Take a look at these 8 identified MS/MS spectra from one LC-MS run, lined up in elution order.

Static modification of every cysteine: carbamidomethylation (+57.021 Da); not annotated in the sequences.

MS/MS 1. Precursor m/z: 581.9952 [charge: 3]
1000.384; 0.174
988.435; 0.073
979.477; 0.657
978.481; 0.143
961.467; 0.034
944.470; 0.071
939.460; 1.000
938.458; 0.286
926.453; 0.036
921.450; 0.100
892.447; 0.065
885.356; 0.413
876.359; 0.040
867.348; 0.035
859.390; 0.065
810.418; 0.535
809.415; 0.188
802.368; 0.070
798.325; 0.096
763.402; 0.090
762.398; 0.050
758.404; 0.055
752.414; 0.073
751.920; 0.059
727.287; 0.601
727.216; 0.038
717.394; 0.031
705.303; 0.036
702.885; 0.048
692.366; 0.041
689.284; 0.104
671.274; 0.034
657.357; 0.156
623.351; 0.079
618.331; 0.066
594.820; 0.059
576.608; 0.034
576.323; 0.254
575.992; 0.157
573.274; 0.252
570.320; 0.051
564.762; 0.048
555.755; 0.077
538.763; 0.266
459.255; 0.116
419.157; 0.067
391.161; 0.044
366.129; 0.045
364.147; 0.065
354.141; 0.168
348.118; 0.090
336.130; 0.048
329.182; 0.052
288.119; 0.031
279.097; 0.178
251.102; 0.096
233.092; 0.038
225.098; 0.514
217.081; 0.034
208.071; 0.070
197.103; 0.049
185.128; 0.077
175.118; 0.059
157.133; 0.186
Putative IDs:
* QLVSKPLSSSVSNNKR [0.90]
Elemental formula: C73H130N24O25 | Error: -0.1 ppm | Matched intensity: 10%
Fragment assignments: y1 at 175.118, prec-H2O^3 at 575.992, prec-NH3^3 at 576.323, y11^2 at 594.820, y5 at 618.331, y6 at 717.394, y14^2 at 751.920, y9-NH3 at 961.467, y9 at 978.481
Probably mixed in: TDRGGDSIGETPTPGASK/3 at m/z 582.61, with b2 at 217.081, y5 at 459.255, y7 at 657.357, b7 at 689.284, y8 at 758.404, b8 at 802.368, b9 at 859.390, y10 at 944.470, b10 at 988.435

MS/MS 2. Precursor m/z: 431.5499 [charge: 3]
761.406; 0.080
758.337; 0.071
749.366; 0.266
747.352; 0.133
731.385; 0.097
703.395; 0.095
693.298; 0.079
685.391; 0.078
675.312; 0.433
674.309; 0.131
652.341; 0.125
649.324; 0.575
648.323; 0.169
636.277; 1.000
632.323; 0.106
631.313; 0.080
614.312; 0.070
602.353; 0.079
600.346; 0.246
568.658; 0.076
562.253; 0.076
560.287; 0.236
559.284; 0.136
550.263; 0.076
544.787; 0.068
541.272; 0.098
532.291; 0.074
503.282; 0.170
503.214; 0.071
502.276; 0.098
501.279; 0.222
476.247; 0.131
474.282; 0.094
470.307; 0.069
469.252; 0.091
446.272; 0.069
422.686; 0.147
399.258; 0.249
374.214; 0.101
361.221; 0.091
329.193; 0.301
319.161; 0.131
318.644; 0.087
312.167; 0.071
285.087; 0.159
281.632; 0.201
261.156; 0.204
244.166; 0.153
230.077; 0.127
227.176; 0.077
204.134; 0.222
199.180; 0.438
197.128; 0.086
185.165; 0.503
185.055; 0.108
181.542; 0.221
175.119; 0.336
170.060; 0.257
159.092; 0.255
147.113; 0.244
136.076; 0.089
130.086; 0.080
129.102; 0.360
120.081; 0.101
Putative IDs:
* HGVHMMVATPGR [0.90]
Elemental formula: C54H89N19O14S2 | Error: +0.1 ppm | Matched intensity: 15%
Fragment assignments: y1 at 175.119, b5^2 at 281.632, y3-NH3 at 312.167, y3 at 329.193, y5 at 501.279, y10-NH3^2 at 541.272, b5 at 562.253, y6 at 600.346, b6 at 693.298, y7 at 731.385

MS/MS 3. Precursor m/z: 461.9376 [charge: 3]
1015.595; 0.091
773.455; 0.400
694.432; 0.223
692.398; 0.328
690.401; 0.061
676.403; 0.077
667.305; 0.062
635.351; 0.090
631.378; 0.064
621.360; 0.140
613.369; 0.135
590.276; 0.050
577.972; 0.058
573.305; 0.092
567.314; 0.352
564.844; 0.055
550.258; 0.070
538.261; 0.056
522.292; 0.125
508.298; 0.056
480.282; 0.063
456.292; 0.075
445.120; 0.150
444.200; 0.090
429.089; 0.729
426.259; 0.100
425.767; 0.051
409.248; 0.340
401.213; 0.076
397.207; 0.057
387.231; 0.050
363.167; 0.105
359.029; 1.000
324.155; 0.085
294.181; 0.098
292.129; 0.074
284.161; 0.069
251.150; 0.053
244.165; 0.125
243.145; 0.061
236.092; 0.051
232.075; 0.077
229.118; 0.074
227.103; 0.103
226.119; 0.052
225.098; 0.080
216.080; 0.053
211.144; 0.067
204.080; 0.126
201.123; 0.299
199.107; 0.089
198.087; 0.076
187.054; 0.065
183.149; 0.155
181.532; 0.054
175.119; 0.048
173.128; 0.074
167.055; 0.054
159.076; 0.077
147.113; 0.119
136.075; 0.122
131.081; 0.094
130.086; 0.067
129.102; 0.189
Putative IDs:
* GTPINKPPVLGYK [0.99]
Elemental formula: C65H106N16O17 | Error: -0.9 ppm | Matched intensity: 23%
Fragment assignments: y1-H2O at 129.102, y1-NH3 at 130.086, a2 at 131.081, Y immonium at 136.075, y1 at 147.113, b2 at 159.076, y7^2 at 387.231, y11^3 at 409.248, y4 at 480.282, y9^2 at 508.298, y10^2 at 564.844, y11^2 at 613.369, y6 at 676.403, y7 at 773.455, y9 at 1015.595

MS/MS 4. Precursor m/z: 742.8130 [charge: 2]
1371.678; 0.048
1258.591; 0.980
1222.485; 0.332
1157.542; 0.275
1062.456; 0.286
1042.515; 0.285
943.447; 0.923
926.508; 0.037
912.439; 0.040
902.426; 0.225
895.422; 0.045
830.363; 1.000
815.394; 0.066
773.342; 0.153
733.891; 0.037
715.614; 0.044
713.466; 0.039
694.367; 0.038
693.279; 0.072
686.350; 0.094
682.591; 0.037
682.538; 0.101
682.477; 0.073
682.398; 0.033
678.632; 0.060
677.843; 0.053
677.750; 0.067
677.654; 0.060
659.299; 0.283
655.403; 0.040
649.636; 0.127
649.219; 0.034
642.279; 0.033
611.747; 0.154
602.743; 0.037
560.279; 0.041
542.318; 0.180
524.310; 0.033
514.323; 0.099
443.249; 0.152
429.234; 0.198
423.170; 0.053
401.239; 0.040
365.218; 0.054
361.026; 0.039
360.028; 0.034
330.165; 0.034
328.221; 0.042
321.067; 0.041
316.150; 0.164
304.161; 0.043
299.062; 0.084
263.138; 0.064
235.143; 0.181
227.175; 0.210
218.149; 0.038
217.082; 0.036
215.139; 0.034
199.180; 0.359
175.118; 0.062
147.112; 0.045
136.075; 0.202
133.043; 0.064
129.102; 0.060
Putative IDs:
* VYCCSESSFFAK [0.99]
Elemental formula: C65H93N15O21S2 | Error: +0.2 ppm | Matched intensity: 23%
Fragment assignments: y1-H2O at 129.102, C(cam) immonium at 133.043, Y immonium at 136.075, y1 at 147.112, y2 at 218.149, a2 at 235.143, b2 at 263.138, y3 at 365.218, b3 at 423.170, y10-H2O^2 at 602.743, y10^2 at 611.747, y6 at 686.350, y11^2 at 693.279, y7 at 815.394, y8 at 902.426, y9 at 1062.456, y10 at 1222.485
Probably mixed in: IITDVIGNPEEER/2 at m/z 742.88, with y1 at 175.118, b2 at 227.175, y2 at 304.161, b3 at 328.221, b4 at 443.249, b5 at 542.318, b6 at 655.403, y5 at 659.299, y6 at 773.342, y7 at 830.363, y8 at 943.447, y9 at 1042.515, y10 at 1157.542, y11 at 1258.591, y12 at 1371.678

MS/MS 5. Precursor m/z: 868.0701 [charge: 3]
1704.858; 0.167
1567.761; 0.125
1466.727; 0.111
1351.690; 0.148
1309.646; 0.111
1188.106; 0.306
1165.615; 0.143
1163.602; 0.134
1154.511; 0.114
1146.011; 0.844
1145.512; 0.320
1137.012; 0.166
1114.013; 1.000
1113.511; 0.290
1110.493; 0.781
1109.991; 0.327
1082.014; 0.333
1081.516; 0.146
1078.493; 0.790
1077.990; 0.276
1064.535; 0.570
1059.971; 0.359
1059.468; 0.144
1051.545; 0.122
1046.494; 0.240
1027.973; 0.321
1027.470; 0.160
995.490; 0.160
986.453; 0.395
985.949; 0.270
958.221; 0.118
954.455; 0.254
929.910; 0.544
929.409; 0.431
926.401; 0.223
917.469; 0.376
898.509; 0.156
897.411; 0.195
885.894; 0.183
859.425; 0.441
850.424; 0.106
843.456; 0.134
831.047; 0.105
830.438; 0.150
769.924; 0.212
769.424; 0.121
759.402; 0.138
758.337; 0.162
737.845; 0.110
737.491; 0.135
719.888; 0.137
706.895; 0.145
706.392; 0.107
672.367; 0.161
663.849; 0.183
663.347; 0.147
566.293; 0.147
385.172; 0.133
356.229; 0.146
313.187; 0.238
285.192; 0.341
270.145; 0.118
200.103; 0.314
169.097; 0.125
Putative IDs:
* AAGLATM(ox)ISTM(ox)RPDIDNMDEYVR [0.90]
Elemental formula: C107H176N30O39S3 | Error: +0.4 ppm | Matched intensity: 45%
Fragment assignments: b3 at 200.103, a4 at 285.192, b4 at 313.187, y4 at 566.293, y14^2 at 885.894, y15-CH4SO^2 at 897.411, y7 at 926.401, y15^2 at 929.409, y15^2 13C at 929.910, y16^2 at 985.949, y16^2 13C at 986.453, y17-CH4SO^2 at 1027.470, y17-CH4SO^2 13C at 1027.973, y17^2 at 1059.468, y17^2 13C at 1059.971, y18-CH4SO^2 at 1077.990, y18^2 at 1109.991, y18^2 13C at 1110.493, y19-CH4SO^2 at 1113.511, y19^2 at 1145.512, y19^2 13C at 1146.011, y9 at 1154.511
Probably mixed in: KVTSVVFHPSQDLVFSASPDATIR/3 at m/z 867.79, with y6 at 672.367, y7 at 759.402, y8 at 830.438, b8 at 898.509, y9 at 917.469, y10 at 1064.535, y11 at 1163.602

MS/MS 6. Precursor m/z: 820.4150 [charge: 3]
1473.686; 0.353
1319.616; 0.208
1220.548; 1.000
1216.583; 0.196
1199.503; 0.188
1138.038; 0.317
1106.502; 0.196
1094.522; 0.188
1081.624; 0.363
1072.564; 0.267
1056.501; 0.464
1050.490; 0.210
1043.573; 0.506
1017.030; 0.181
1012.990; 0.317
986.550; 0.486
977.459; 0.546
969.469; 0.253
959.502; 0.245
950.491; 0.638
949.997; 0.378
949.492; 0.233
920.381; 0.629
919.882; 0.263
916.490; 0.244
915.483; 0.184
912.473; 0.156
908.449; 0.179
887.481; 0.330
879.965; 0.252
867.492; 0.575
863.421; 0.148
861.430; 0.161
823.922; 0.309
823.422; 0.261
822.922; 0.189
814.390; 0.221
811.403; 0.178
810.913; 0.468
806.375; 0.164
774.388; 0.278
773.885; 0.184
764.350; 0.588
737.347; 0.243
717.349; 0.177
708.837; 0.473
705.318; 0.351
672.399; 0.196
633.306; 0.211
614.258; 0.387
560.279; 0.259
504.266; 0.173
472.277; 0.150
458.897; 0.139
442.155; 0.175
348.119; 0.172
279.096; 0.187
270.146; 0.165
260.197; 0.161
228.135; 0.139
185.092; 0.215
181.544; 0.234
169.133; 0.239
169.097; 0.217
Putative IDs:
* TKLESLSQVGPVNENVMEEDLK [0.99]
Elemental formula: C104H175N27O39S | Error: -1.2 ppm | Matched intensity: 34%
Fragment assignments: y2 at 260.197, b4 at 472.277, y4 at 504.266, y5 at 633.306, b6 at 672.399, y12^2 at 708.837, y13^2 at 737.347, y6 at 764.350, y7 at 863.421, b8 at 887.481, y8 at 977.459, b9 at 986.550, b10 at 1043.573, y19-NH3^2 at 1050.490, y9 at 1106.502, y10 at 1220.548, y11 at 1319.616, y13 at 1473.686

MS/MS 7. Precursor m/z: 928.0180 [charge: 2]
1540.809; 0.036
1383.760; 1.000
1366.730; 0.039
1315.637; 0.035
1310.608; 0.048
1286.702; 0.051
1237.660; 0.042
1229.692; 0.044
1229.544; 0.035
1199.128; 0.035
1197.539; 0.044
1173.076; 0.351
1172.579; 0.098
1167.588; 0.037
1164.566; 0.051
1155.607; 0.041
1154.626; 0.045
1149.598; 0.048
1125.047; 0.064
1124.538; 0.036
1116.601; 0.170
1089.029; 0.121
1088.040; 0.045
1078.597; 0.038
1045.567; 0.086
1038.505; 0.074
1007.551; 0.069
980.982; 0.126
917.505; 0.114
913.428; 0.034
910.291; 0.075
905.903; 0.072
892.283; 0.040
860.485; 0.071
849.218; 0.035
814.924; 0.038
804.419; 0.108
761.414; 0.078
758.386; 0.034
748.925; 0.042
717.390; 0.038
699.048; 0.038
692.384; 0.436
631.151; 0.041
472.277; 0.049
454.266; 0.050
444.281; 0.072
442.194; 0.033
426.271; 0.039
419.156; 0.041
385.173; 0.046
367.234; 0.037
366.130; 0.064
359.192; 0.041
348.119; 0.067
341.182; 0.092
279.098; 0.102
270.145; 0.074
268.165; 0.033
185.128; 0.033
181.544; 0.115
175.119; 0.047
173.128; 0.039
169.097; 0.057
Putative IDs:
* LASSLPGLAQISNQASGLK [0.99]
Elemental formula: C80H139N23O27 | Error: +0.2 ppm | Matched intensity: 48%
Fragment assignments: b2 at 185.128, int. LPG at 268.165, b4-H2O at 341.182, b4 at 359.192, int. LAQI at 426.271, a5 at 444.281, b5-H2O at 454.266, b5 at 472.277, y14^2 at 692.384, y7 at 717.390, y15^2 at 748.925, y8 at 804.419, y9 at 917.505, y10 at 1045.567, y11 at 1116.601, y12 at 1229.692, y13 at 1286.702, y14-NH3 at 1366.730, y14 at 1383.760

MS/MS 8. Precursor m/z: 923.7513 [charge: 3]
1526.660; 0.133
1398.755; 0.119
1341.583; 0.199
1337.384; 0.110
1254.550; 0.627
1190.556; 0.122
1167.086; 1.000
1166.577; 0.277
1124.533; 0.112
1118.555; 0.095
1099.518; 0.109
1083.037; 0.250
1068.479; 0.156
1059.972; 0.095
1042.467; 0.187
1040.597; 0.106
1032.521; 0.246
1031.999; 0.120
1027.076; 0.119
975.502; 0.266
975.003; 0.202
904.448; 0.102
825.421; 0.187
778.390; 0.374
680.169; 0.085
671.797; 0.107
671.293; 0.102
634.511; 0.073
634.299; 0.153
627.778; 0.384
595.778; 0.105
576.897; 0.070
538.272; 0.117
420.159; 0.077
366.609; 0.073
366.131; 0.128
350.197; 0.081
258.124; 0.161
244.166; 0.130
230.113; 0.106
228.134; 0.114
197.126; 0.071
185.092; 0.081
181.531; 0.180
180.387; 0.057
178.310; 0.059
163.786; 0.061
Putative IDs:
* AWFQTPYTTFGQSPDGCSTVM(ox)FPK [0.90]
Elemental formula: C126H177N29O38S2 | Error: +2.5 ppm | Matched intensity: 36%
Fragment assignments: y2 at 244.166, b2 at 258.124, y4 at 538.272, y11-CH4SO^2 at 595.778, y11^2 at 627.778, b5 at 634.299, y12^2 at 671.293, y12^2 13C at 671.797, y7 at 825.421, y9 at 1042.467, y19^2 at 1068.479, y11-CH4SO at 1190.556, y11 at 1254.550, y12 at 1341.583, y14 at 1526.660

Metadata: Organism: Homo sapiens. Sample details: strain: JVM2; material: nuclear protein extract; genotype: BioID2 only (control); treatment: doxycycline 0.1 ug/mL and biotin 50 uM; time: 24 h; extract: streptavidin pull-down of biotinylated proteins. Digestion enzyme: trypsin. Mass spectrometer Orbitrap Fusion Lumos, fragmentation HCD.